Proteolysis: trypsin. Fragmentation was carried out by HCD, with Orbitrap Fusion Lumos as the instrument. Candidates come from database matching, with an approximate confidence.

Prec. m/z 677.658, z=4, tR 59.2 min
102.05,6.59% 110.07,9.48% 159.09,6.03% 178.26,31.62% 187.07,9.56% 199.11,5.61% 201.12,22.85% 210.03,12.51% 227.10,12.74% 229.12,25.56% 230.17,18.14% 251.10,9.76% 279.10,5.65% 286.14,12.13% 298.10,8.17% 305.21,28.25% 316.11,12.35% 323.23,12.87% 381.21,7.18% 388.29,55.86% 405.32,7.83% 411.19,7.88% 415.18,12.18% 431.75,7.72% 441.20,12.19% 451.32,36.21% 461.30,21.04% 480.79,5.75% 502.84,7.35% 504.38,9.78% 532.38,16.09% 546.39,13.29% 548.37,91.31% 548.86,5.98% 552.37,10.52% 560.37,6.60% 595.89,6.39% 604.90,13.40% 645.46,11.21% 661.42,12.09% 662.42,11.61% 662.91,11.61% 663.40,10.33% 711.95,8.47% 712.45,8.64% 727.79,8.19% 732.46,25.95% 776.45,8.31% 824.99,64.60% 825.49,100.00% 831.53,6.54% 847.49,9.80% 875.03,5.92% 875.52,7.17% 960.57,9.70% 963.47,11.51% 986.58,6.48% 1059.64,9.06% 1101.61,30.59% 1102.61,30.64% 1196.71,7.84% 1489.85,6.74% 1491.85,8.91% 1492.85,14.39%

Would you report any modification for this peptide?
Affirmative: a TMTpro tag on K6, a TMTpro tag on K13 and a TMTpro tag on K16.

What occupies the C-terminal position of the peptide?
Lysine, symbol K.

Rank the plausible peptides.
VEGEIK(tmtpro)VPEVDIK(tmtpro)DPK(tmtpro)
ID confidence: 99%

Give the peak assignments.
m/z 102.05: imm. E
m/z 201.12: a2
m/z 229.12: b2
m/z 286.14: b3
m/z 298.10: internal EGE-H2O
m/z 305.21: cleaved tag
m/z 316.11: internal EGE
m/z 415.18: b4
m/z 441.20: internal PEVD
m/z 451.32: y1
m/z 480.79: b6++
m/z 548.37: y2
m/z 595.89: y5-H2O++
m/z 604.90: y5++
m/z 645.46: internal IK(tmtpro)V
m/z 661.42: internal DIK(tmtpro)
m/z 662.42: y6++
m/z 662.91: y6++ iso1
m/z 663.40: y3
m/z 711.95: y7++
m/z 712.45: y7++ iso1
m/z 732.46: internal GEIK(tmtpro)
m/z 776.45: internal DIK(tmtpro)D
m/z 824.99: y9++
m/z 825.49: y9++ iso1
m/z 960.57: b6
m/z 986.58: internal PEVDIK(tmtpro)
m/z 1059.64: b7

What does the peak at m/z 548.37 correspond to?
m/z 548.37 is labelled y2, which refers to the last 2 residues (PK), charge 1+.

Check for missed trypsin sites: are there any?
2, C-terminal to K6 and K13.